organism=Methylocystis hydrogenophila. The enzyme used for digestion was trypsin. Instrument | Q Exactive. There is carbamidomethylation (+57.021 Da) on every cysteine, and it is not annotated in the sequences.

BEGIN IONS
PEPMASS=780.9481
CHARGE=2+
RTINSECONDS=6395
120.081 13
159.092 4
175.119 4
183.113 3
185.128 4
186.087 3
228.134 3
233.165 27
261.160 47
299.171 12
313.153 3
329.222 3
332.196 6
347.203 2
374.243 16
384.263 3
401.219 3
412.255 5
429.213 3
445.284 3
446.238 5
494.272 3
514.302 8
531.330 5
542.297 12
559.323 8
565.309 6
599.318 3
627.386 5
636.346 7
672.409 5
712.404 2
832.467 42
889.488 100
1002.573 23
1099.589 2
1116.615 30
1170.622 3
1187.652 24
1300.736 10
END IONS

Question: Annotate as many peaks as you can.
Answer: 889.488 (y9), 261.160 (b2), 832.467 (y8), 1116.615 (y11), 233.165 (a2), 1187.652 (y12), 1002.573 (y10), 374.243 (b3), 120.081 (imm. F), 299.171 (int. LAN), 542.297 (b5-NH3), 1300.736 (y13), 559.323 (b5), 636.346 (y6), 332.196 (int. FLA), 565.309 (y5), 446.238 (int. FLAN), 672.409 (b6), 412.255 (int. LANL), 531.330 (a5), 175.119 (y1), 185.128 (int. LA), 445.284 (b4), 494.272 (y4), 186.087 (int. AN), 228.134 (int. NL), 1170.622 (y12-NH3), 347.203 (y3), 1099.589 (y11-NH3), 712.404 (b7-NH3)

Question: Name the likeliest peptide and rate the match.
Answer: IFLANLGPVAAFTAR
Probability correct: 0.99

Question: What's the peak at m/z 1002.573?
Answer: That's y10 at m/z 1002.573, in other words the last 10 residues (LGPVAAFTAR), charge 1+.

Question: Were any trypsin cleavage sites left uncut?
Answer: None were missed.

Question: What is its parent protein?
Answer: Methylmalonyl-CoA mutase (F7D13_14125, A0ABX6EMB9, Methylocystis rosea), residues 501 to 515.

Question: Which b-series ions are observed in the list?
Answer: b2, b3, b4, b5 and b6.